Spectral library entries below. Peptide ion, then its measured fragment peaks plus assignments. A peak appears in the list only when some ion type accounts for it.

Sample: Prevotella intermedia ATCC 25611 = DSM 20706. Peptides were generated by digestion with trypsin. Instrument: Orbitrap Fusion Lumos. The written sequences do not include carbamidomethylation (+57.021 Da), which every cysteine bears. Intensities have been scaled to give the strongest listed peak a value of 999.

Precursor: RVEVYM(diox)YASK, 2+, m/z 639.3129
234.145;999 [y2]
810.381;956 [b6]
1044.481;733 [b8]
136.075;669 [imm(Y)]
1016.486;580 [a8]
147.113;575 [y1]
973.445;568 [b7]
129.102;512 [y1-18]
1131.513;493 [b9]
630.805;473 [precursor-17^2]
647.351;422 [b5]
945.449;318 [a7]
630.309;301 [precursor-18^2]
130.086;252 [y1-17]
405.695;240 [b6^2]
216.134;235 [y2-18]
305.182;221 [y3]
1103.516;212 [y9-18]
468.246;149 [y4]
484.289;134 [b4]
385.220;118 [b3]
1027.459;74 [b8-17]
794.345;72 [y6]
1022.451;69 [y8]
327.101;67 [int YM(diox)]
782.385;65 [a6]
1121.519;63 [y9]
793.354;57 [b6-17]
1113.506;55 [b9-18]
956.418;55 [b7-17]
522.742;43 [b8^2]
893.406;37 [y7]
566.261;35 [b9^2]
217.118;31 [y2-17]
Confidence: good, 90%